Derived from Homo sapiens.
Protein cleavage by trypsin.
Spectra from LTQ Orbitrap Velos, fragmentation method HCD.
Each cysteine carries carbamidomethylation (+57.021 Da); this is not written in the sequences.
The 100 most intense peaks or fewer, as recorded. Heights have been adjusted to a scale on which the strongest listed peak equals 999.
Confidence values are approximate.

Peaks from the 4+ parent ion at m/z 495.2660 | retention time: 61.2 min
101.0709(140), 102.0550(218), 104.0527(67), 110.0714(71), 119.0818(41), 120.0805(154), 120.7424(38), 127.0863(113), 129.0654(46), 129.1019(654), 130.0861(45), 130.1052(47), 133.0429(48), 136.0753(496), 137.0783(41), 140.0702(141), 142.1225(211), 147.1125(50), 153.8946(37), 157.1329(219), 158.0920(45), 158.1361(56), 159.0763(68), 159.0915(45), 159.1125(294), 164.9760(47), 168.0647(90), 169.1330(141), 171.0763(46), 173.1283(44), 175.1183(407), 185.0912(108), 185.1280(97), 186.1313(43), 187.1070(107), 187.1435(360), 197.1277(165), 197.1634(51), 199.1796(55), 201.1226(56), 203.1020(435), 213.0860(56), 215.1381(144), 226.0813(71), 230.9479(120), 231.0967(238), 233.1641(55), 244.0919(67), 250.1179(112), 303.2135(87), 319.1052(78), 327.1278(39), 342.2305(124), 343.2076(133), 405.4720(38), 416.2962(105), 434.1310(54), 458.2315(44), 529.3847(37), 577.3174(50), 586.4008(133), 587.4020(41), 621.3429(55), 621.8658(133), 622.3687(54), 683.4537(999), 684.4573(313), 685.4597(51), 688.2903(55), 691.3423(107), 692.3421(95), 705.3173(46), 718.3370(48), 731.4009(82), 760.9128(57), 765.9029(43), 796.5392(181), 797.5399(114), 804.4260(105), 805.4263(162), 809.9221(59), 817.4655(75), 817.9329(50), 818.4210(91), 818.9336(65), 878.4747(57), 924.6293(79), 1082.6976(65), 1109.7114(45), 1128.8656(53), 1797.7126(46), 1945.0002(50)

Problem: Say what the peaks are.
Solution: 175.1183 -> y1 +R; 303.2135 -> y2 +K; 416.2962 -> y3 +L; 529.3847 -> y4 +L; 586.4008 -> y5 +G; 683.4537 -> y6 +P; 342.2305 -> y6++; 796.5392 -> y7 +L; 924.6293 -> y8 +K; 1082.6976 -> y10 +GT; 621.8658 -> y11++ +C; 760.9128 -> y13++ +YD; 817.9329 -> y14++ +N; 215.1381 -> b2 +IT; 158.0920 -> y1-NH3; 197.1277 -> b2-H2O; 187.1435 -> a2; 319.1052 -> int CGT; 434.1310 -> int DCGT; 102.0550 -> immonium E; 133.0429 -> immonium C(cam); 136.0753 -> immonium Y; 137.0783 -> immonium Y M+1; 587.4020 -> y5 M+1; 622.3687 -> y11++ M+1; 684.4573 -> y6 M+1; 685.4597 -> y6 M+2; 797.5399 -> y7 M+1

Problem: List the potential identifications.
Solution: ITENYDCGTKLPGLLKR, 99%

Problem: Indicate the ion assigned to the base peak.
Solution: At m/z 683.4537 the ion is y6, which denotes the last 6 residues (PGLLKR), charge 1+.